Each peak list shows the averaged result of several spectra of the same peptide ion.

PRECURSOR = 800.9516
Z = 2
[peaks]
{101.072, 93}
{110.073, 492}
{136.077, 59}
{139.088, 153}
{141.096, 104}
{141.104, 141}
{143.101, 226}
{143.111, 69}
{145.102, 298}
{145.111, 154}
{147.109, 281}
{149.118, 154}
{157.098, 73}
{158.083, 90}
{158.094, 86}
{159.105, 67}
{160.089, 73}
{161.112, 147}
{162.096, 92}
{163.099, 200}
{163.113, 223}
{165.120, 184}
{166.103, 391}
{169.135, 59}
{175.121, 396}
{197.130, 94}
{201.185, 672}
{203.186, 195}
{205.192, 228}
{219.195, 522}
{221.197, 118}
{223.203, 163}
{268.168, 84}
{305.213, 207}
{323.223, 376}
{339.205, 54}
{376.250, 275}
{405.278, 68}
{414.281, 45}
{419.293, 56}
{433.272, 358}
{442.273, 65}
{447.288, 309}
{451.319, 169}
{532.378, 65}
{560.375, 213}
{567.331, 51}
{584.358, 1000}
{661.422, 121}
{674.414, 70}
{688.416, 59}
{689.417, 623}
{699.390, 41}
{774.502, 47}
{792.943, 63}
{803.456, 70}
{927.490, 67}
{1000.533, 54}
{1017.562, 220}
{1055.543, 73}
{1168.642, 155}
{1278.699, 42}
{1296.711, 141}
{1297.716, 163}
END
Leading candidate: (itraq8)-QLQEVDPVAAAR
Match confidence: almost certain
Elemental formula: C62[13C]7H117N20[15N]O22
Explained intensity: 27%
Order not fixed by the main ion series: P7-A11
Identified fragments: 101.072: immonium Q | 158.094: y1-NH3 | 175.121: y1 | 268.168: int(PVA) | 305.213: cleaved tag | 339.205: int(PVAA) | 405.278: a1 | 433.272: b1 | 567.331: y6-NH3 | 584.358: y6 | 674.414: b3 | 699.390: y7 | 803.456: b4 | 927.490: y9 | 1000.533: b6-NH3 | 1017.562: b6 | 1055.543: y10 | 1168.642: y11

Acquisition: Biological source: Escherichia coli. Acquired with HCD fragmentation.